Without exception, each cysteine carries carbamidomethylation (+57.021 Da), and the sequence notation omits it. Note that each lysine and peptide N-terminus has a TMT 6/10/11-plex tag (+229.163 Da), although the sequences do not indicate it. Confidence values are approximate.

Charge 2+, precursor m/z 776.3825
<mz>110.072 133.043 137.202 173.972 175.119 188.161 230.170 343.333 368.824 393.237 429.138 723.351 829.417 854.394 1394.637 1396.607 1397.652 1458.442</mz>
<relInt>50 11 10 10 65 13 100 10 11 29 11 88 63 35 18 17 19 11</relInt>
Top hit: YSQDMHCLIR
ID confidence: probable, 90%
Other contenders: none
Modified residues: only the fixed ones
Elemental formula: C63[13C]4H107N18[15N]O19S2
Monoisotopic mass: 1550.7537 Da
Matched intensity: 79%
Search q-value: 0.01
Organism: Homo sapiens
Neutral mass: 1550.750 Da
Fragment assignments: 110.072 -> immonium H, 133.043 -> immonium C(cam), 175.119 -> y(1), 230.170 -> cleaved tag, 393.237 -> b(1), 429.138 -> internal MHC, 723.351 -> b(4), 829.417 -> y(6), 854.394 -> b(5)

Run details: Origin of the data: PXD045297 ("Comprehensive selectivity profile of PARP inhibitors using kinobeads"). The origin of the sample is Homo sapiens. Sample details: material: lysate mix of HEK293, K-562, HepG2 cells and placenta; method: kinobeads pull-down, TMT labelled. The digesting enzyme was trypsin.